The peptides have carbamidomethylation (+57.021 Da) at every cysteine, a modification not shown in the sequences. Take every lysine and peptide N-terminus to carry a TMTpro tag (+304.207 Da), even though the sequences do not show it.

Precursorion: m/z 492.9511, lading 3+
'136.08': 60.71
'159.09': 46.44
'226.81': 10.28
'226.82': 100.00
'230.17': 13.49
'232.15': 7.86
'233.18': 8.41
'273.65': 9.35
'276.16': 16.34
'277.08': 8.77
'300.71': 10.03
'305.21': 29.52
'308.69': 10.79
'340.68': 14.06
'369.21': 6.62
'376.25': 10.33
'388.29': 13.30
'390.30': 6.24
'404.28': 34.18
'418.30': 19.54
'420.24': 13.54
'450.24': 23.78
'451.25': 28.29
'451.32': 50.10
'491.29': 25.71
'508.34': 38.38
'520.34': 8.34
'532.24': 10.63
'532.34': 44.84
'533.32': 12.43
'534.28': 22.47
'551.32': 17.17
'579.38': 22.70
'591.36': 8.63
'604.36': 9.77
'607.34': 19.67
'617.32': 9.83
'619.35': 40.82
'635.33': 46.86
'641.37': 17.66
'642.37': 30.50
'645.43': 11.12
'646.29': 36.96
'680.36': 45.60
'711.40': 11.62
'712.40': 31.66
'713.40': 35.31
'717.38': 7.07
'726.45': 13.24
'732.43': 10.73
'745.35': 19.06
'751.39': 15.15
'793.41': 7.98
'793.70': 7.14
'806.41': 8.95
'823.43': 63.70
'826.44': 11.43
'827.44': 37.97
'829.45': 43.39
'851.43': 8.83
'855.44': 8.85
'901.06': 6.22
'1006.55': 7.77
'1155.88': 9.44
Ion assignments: 451.32 y1, 508.34 y2, 579.38 y3, 726.45 y4, 404.28 b1, 551.32 b2, 680.36 b3, 751.39 b4, 305.21 cleaved tag
Sequence: VM(+15.99)EAFAGK - 99%
Intensity explained: 19%
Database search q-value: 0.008
Source protein: fructose-bisphosphate aldolase (fba, Q6MKP8)
Taxon: Bdellovibrio bacteriovorus
Order not fixed by the main ion series: none

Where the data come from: The sample was obtained from Bdellovibrio bacteriovorus HD100. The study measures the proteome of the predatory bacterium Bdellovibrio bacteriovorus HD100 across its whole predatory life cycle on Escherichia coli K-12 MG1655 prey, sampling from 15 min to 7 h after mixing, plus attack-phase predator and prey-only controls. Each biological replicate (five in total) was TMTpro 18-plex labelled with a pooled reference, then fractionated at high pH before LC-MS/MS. The sample: strain: HD100 and K-12 MG1655; material: cell pellet; genotype: wild type; medium: Ca/HEPES buffer. The proteins had been digested by trypsin. Note that the instrument was Orbitrap Fusion Lumos.